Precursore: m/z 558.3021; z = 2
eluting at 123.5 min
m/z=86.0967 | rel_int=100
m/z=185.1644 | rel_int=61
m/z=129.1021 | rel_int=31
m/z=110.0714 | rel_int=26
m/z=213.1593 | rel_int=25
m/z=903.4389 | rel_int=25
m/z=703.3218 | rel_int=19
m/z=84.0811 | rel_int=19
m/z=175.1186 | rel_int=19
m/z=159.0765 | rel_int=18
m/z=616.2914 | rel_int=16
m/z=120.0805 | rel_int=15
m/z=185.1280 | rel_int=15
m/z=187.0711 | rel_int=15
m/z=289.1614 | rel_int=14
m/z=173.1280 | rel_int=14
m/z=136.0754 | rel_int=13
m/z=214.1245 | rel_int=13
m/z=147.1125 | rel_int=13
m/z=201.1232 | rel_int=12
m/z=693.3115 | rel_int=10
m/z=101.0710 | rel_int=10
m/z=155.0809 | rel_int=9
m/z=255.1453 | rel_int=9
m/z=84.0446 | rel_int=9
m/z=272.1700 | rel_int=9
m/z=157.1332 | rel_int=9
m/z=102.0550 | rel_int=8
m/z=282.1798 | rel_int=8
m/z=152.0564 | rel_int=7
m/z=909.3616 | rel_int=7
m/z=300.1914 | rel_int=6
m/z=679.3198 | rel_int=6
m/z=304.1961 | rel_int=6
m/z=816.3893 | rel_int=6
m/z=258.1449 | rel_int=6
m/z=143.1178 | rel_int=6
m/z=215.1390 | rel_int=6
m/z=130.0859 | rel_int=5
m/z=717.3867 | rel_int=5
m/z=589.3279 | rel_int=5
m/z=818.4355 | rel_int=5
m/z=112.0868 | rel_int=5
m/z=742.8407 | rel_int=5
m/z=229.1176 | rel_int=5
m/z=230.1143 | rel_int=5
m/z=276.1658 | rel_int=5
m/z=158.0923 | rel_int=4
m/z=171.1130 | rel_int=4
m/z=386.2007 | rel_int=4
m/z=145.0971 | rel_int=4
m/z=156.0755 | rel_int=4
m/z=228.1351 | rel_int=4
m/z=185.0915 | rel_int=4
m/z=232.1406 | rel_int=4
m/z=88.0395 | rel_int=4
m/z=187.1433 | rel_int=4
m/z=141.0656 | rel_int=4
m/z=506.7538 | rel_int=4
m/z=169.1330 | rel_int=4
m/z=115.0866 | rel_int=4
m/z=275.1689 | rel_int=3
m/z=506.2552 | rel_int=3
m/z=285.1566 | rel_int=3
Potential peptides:
* VLSISPDEQK	0.99
Mass error: +2.4 ppm
Share of listed intensity explained: 55%
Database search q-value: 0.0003
From protein: Unconventional myosin-XVIIIa (MYO18A, A0A8I3VVV6)
Location: 651-660
Taxon: Callithrix jacchus
Observed mass: 1114.590 Da
Marked peaks:
- 147.11: y(1)
- 275.17: y(2)
- 616.29: y(5)
- 703.32: y(6)
- 903.44: y(8)
- 213.16: b(2)
- 300.19: b(3)
- 129.10: y(1)-18
- 130.09: y(1)-17
- 258.14: y(2)-17
- 386.20: y(3)-18
- 282.18: b(3)-18
- 185.16: a(2)
- 173.13: int(LS-28)
- 185.09: int(SP)
- 201.12: int(LS)
- 84.04: imm E-18
- 84.08: imm K-17
- 86.10: imm L/I
- 88.04: imm D
- 101.07: imm Q
- 102.06: imm E

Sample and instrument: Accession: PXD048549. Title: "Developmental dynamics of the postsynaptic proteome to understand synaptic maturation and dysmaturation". The study covers Callithrix jacchus and Mus musculus. Conditions of this sample: health: normal; time: adult; extract: postsynaptic density fraction. Protease: trypsin. Instrument = Q Exactive HF-X; fragmentation = HCD.